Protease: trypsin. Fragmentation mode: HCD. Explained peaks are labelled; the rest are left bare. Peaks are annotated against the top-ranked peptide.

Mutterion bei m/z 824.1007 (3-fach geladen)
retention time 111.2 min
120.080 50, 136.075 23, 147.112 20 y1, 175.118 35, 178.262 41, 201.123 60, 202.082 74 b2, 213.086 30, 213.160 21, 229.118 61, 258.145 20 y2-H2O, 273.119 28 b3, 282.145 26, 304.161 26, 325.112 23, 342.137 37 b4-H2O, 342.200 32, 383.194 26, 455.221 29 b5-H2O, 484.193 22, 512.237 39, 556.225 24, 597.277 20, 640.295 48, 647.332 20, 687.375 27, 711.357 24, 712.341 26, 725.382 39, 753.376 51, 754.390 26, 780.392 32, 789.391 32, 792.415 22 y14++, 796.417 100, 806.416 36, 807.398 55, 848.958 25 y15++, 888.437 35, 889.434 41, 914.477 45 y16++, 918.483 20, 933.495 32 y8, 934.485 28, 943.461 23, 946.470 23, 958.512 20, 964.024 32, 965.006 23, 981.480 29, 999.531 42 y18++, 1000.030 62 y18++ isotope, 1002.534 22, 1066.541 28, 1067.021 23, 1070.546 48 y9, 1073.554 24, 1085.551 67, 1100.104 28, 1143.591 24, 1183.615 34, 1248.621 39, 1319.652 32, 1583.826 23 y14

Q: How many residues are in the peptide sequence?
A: The peptide is 23 residues long.

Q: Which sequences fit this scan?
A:
- SNASLAVMLASEILHTSNILEEK [99%]

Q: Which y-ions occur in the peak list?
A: y1, y8, y9, y14, y15, y16 and y18.